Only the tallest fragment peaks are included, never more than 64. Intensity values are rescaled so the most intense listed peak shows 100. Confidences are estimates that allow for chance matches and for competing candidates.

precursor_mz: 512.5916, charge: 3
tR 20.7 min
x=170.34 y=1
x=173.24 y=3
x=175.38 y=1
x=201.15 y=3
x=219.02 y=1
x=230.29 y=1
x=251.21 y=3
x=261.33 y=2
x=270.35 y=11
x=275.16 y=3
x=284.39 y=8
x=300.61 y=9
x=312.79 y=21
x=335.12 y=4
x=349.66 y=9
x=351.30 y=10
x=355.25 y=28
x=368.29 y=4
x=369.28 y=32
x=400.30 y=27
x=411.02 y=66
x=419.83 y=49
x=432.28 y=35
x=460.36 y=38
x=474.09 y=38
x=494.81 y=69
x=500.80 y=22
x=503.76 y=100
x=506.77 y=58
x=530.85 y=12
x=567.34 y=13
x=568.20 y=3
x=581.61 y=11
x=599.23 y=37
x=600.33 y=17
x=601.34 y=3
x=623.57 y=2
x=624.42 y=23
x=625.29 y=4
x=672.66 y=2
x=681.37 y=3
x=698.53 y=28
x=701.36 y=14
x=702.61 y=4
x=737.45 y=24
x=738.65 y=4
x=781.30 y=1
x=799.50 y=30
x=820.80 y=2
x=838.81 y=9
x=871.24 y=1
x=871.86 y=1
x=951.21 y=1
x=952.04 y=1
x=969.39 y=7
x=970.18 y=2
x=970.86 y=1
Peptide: (+229.16)-HSLGLTVS(+79.97)PC(+57.02)R (99%)
Elemental formula: C59[13C]4H108N18[15N]O21PS; Theoretical neutral mass: 1534.7530 Da; Explained intensity: 67%; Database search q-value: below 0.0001; Protein match: Uncharacterized protein C14orf93 (C14orf93, Q9H972); Protein positions: 278-288; Organism: Homo sapiens; Order not fixed by the main ion series: H1-L3, C10-R11
Fragment annotation:
| m/z | ion |
|---|---|
| 251.21 | y_4-H3PO4++ |
| 284.39 | b_3++ |
| 312.79 | b_4++ |
| 335.12 | y_2 |
| 349.66 | y_5++ |
| 351.30 | y_6-H3PO4++ |
| 369.28 | b_5++ |
| 400.30 | y_6++ |
| 411.02 | b_6-H2O++ |
| 419.83 | b_6++ |
| 432.28 | y_3 |
| 460.36 | b_7-H2O++ |
| 503.76 | b_8-H3PO4++ |
| 506.77 | parent-H2O+++ |
| 567.34 | b_3 |
| 568.20 | b_3 isotope |
| 599.23 | y_4 |
| 624.42 | b_4 |
| 625.29 | b_4 isotope |
| 701.36 | y_6-H3PO4 |
| 737.45 | b_5 |
| 738.65 | b_5 isotope |
| 799.50 | y_6 |
| 969.39 | y_8 |

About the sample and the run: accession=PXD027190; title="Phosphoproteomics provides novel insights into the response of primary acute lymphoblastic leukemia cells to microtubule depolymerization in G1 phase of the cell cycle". The sample was prepared from Homo sapiens. Proteolysis: trypsin. MS/MS acquired on Orbitrap Fusion Lumos. Expect fragment mass errors of up to 0.5 m/z.